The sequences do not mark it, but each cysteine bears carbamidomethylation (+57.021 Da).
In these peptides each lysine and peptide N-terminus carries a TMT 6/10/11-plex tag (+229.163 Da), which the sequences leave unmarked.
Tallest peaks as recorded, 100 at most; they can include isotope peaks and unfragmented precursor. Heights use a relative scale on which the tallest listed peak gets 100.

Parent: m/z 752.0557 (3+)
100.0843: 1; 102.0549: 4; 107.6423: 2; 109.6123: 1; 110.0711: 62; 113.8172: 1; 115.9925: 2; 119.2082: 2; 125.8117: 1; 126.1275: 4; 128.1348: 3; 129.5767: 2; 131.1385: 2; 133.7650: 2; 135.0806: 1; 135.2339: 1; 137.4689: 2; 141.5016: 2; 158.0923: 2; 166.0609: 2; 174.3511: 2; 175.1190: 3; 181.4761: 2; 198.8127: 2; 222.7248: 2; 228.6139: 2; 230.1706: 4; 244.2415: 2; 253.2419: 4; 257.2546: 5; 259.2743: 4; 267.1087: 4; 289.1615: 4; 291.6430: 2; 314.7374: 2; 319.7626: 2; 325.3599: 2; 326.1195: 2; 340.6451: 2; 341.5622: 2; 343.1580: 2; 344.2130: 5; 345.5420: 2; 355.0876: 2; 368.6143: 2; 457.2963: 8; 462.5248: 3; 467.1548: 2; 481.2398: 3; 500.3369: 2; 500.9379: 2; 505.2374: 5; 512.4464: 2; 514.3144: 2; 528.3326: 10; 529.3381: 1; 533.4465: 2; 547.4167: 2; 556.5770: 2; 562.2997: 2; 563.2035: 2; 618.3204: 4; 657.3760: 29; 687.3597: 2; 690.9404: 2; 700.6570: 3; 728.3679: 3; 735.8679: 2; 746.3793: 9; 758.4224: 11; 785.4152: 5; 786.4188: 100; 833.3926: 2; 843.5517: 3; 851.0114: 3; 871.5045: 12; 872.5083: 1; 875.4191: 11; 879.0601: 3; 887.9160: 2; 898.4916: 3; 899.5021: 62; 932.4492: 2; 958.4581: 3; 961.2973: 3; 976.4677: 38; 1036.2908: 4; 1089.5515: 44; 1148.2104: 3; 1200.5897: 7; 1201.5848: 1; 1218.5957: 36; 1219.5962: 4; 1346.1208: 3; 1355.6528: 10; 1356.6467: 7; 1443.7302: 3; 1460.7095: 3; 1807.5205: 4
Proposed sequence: NLAEEIHELTEQLSEGGR [99%]
Molecular formula: C92[13C]4H157N26[15N]O35; Share of listed intensity explained: 78%; Cleavages seen: 15 of 17; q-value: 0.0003; Observed mass: 2253.145 Da
Identified fragments: 786.4188 = b5 | 110.0711 = imm H | 899.5021 = b6 | 1089.5515 = y10 | 976.4677 = y9 | 1218.5957 = y11 | 657.3760 = b4 | 871.5045 = a6 | 758.4224 = a5 | 875.4191 = y8 | 1355.6528 = y12 | 528.3326 = b3 | 746.3793 = y7 | 457.2963 = b2 | 1356.6467 = y12 isotope | 1200.5897 = y11-H2O | 344.2130 = b1 | 505.2374 = y5 | 289.1615 = y3 | 230.1706 = intact tag | 102.0549 = imm E | 618.3204 = y6 | 1219.5962 = y11 isotope | 267.1087 = int(HE) | 126.1275 = tag reporter | 128.1348 = tag reporter | 175.1190 = y1 | 481.2398 = int(HELT) | 728.3679 = y7-H2O | 958.4581 = y9-H2O | 131.1385 = tag reporter | 500.3369 = a3 | 158.0923 = y1-NH3 | 872.5083 = a6 isotope | 529.3381 = b3 isotope | 1201.5848 = y11-H2O isotope

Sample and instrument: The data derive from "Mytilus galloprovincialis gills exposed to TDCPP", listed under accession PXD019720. The sample was sourced from Mytilus galloprovincialis. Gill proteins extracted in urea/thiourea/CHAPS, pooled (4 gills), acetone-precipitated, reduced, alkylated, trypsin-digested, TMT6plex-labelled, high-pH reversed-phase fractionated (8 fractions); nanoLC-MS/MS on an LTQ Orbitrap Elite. Experimental condition: run type: fraction series; material: gills; mixed conditions: control, solvent control (acetone) and TDCPP 10 µg/L at 7 and 28 days; extract: high pH reversed-phase peptide fraction; fraction: fraction 4. The digest was prepared with trypsin. MS instrument: LTQ Orbitrap Elite.